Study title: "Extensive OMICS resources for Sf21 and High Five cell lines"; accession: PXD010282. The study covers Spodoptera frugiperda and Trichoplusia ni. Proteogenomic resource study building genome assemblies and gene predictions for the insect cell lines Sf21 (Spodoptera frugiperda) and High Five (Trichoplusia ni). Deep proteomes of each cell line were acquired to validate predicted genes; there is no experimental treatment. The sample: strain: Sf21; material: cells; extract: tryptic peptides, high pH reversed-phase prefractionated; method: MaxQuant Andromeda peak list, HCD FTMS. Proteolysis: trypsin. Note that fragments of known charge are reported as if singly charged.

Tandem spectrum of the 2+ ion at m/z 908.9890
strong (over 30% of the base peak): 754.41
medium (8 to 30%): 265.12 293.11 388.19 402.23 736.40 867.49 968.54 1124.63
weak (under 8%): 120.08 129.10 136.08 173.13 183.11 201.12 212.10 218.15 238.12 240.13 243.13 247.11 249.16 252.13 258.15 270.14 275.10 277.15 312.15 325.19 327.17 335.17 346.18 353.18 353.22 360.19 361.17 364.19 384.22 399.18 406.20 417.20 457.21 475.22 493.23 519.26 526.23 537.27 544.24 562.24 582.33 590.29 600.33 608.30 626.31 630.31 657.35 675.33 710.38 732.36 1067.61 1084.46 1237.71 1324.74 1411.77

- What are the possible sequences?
  EYLSSLGVTIPGPTPSAK, 0.99

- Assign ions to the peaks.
  129.10 → y1-H2O
136.08 → Imm-Y
201.12 → y2-NH3
218.15 → y2
240.13 → internal-SLG-H2O
249.16 → internal-YL-CO
252.13 → internal-PGP
258.15 → internal-SLG
265.12 → a2
275.10 → b2-H2O
277.15 → internal-YL
293.11 → b2
346.18 → internal-YLS-H2O
353.18 → internal-PGPT
364.19 → internal-YLS
384.22 → y4-H2O
388.19 → b3-H2O
402.23 → y4
406.20 → b3
475.22 → b4-H2O
493.23 → b4
537.27 → internal-PGPTPS
562.24 → b5-H2O
582.33 → y6-H2O
600.33 → y6
657.35 → y7
675.33 → b6-H2O
732.36 → b7-H2O
736.40 → y8-H2O
754.41 → y8
867.49 → y9
968.54 → y10
1067.61 → y11
1124.63 → y12
1237.71 → y13
1324.74 → y14
1411.77 → y15